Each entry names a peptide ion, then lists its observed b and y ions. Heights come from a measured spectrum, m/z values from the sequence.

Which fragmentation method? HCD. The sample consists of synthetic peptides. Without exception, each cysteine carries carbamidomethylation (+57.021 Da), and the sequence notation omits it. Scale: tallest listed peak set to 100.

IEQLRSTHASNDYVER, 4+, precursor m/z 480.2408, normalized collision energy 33
175.119  53 (y1)
202.119  4 (y3²⁺)
243.134  12 (b2)
283.650  4 (y4²⁺)
304.162  49 (y2)
403.230  100 (y3)
413.214  13 (b11³⁺)
451.557  7 (b12³⁺)
483.262  17 (b8²⁺)
518.780  10 (b9²⁺)
545.749  6 (y9²⁺)
559.276  24 (y14³⁺)
562.296  12 (b10²⁺)
566.293  35 (y4)
602.291  97 (y15³⁺)
619.318  13 (b11²⁺)
676.831  98 (b12²⁺)
681.320  16 (y5)
795.363  22 (y6)
828.457  7 (b7)
882.395  29 (y7)
953.432  13 (y8)

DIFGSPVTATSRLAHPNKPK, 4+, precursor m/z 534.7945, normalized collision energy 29
147.113  27 (y1)
229.118  52 (b2)
244.166  8 (y2)
372.261  4 (y3)
376.187  3 (b3)
539.646  100 (y15³⁺)
568.657  28 (y16³⁺)
583.356  13 (y5)
587.664  28 (y17³⁺)
624.862  5 (y11²⁺)
636.687  58 (y18³⁺)
660.381  11 (y12²⁺)
710.905  53 (y13²⁺)
760.439  16 (y14²⁺)
808.965  35 (y15²⁺)
852.481  9 (y16²⁺)
880.992  21 (y17²⁺)

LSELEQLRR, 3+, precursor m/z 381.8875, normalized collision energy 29
175.119  8 (y1)
201.123  3 (b2)
222.656  1 (y3²⁺)
286.685  6 (y4²⁺)
330.166  1 (b3)
331.220  1 (y2)
351.206  3 (y5²⁺)
407.748  18 (y6²⁺)
444.304  1 (y3)
472.270  26 (y7²⁺)
515.786  100 (y8²⁺)
572.363  1 (y4)
701.405  1 (y5)
814.489  1 (y6)

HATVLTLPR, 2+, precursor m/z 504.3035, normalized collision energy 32
175.119  3 (y1)
209.103  89 (b2)
272.172  6 (y2)
310.151  8 (b3)
385.256  3 (y3)
409.219  3 (b4)
486.303  12 (y4)
522.303  2 (b5)
599.388  20 (y5)
623.351  1 (b6)
698.456  20 (y6)
736.435  2 (b7)
799.504  100 (y7)
870.541  63 (y8)

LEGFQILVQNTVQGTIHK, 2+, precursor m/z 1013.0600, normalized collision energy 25
243.134  8 (b2)
284.172  30 (y2)
300.155  11 (b3)
397.256  10 (y3)
447.224  6 (b4)
498.303  7 (y4)
555.325  41 (y5)
575.282  34 (b5)
683.383  27 (y6)
688.366  61 (b6)
725.922  6 (y13²⁺)
782.452  7 (y7)
801.451  30 (b7)
883.500  24 (y8)
891.997  22 (y16²⁺)
900.519  35 (b8)
997.543  51 (y9)
1028.578  8 (b9)
1125.601  100 (y10)
1224.670  82 (y11)
1337.754  88 (y12)
1450.838  28 (y13)

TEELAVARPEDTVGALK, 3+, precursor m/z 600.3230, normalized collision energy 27
147.113  6 (y1)
231.098  35 (b2)
244.166  2 (y5²⁺)
260.197  2 (y2)
360.140  20 (b3)
473.224  5 (b4)
578.820  20 (y11²⁺)
588.372  3 (y6)
628.354  31 (y12²⁺)
663.872  58 (y13²⁺)
720.414  39 (y14²⁺)
784.936  100 (y15²⁺)
849.457  8 (y16²⁺)
929.494  4 (y9)

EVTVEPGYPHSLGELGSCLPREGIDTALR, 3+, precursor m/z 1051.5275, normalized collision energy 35
175.119  35 (y1)
229.118  31 (b2)
288.203  3 (y2)
330.166  60 (b3)
359.240  4 (y3)
429.234  10 (b4)
460.288  100 (y4)
558.277  6 (b5)
564.312  4 (y10²⁺)
575.315  3 (y5)
620.854  3 (y11²⁺)
655.325  2 (b12²⁺)
688.399  3 (y6)
712.351  2 (b7)
744.385  2 (y13²⁺)
745.420  13 (y7)
772.896  6 (y14²⁺)
829.438  12 (y15²⁺)
874.463  7 (y8)
875.415  4 (b8)
893.959  3 (y16²⁺)
922.470  24 (y17²⁺)
979.012  14 (y18²⁺)
1022.528  34 (y19²⁺)
1091.058  11 (y20²⁺)
1127.617  3 (y10)
1139.584  56 (y21²⁺)
1221.116  5 (y22²⁺)
1249.626  5 (y23²⁺)
1289.634  18 (b24²⁺)
1298.153  47 (y24²⁺)
1362.674  5 (y25²⁺)

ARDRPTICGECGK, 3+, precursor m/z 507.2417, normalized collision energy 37
147.113  37 (y1)
204.134  25 (y2)
228.146  9 (b2)
250.140  12 (b4²⁺)
343.172  19 (b3)
364.165  26 (y3)
405.733  9 (b7²⁺)
485.748  19 (b8²⁺)
514.259  35 (b9²⁺)
550.229  14 (y5)
578.780  100 (b10²⁺)
658.795  24 (b11²⁺)
687.306  35 (b12²⁺)
710.260  19 (y6)
823.344  9 (y7)